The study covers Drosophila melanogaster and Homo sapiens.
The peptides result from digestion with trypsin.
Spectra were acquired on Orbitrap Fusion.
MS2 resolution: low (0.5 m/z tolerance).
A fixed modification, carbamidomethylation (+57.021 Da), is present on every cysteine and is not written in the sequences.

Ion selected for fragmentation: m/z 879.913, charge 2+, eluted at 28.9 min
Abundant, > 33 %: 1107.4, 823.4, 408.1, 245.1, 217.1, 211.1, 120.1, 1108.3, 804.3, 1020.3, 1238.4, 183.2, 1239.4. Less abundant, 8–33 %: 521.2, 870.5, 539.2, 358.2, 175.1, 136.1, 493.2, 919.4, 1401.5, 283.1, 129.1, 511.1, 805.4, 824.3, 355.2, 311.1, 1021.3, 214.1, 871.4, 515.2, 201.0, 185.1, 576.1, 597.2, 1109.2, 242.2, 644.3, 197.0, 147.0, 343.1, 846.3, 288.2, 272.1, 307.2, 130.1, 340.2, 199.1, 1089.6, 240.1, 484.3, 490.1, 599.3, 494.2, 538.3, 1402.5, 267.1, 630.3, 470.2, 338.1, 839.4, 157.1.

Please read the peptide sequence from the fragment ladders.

The precursor at m/z 879.913, charge 2+, has a neutral mass of 1757.811 Da.

y series, C-terminal residue first, counted from water plus a proton (19.018):
y1 175.1: +156.1 = R
y2 288.2: +113.1 = L/I
y4 515.2: +227.0 = a gap consistent with A + R, or K/Q + V, or L/I + N
y5 644.3: +129.1 = E
y6 804.3: +160.0 = C(+57.02)
y7 919.4: +115.1 = D
y8 1020.3: +100.9 = T
y9 1107.4: +87.1 = S
y10 1238.4: +131.0 = M
y11 1401.5: +163.1 = Y
Remaining mass between the last y ion and MH+: 357.3 = an open gap

b-ion ladder, read starting at the N-terminus, from a single proton (1.007):
b2 211.1: +210.1 = a gap consistent with L/I + P
b3 358.2: +147.1 = F
b4 521.2: +163.0 = Y

These singly charged ions give only part of the sequence: [210.1 Da]FYMSTDCE[227.0 Da]LR. Read L as L or I.

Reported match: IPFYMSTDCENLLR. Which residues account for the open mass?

210.1 = IP (calculated 210.137)
227.0 = NL (calculated 227.127)
The peptide's calculated mass is 1757.812 Da.

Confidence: confident
Annotated peaks: {"y(9)": 1107.4, "y(13)++": 823.4, "b(2)": 211.1, "imm(F)": 120.1, "y(9) 13C": 1108.3, "y(6)": 804.3, "y(8)": 1020.3, "y(10)": 1238.4, "a(2)": 183.2, "y(10) 13C": 1239.4, "b(4)": 521.2, "prec-H2O++": 870.5, "b(3)": 358.2, "y(1)": 175.1, "imm(Y)": 136.1, "a(4)": 493.2, "y(7)": 919.4, "y(11)": 1401.5, "y(6) 13C": 805.4, "y(8) 13C": 1021.3, "y(4)": 515.2, "y(5)": 644.3, "y(2)": 288.2, "b(3)-H2O": 340.2, "y(11) 13C": 1402.5, "y(1)-H2O": 157.1}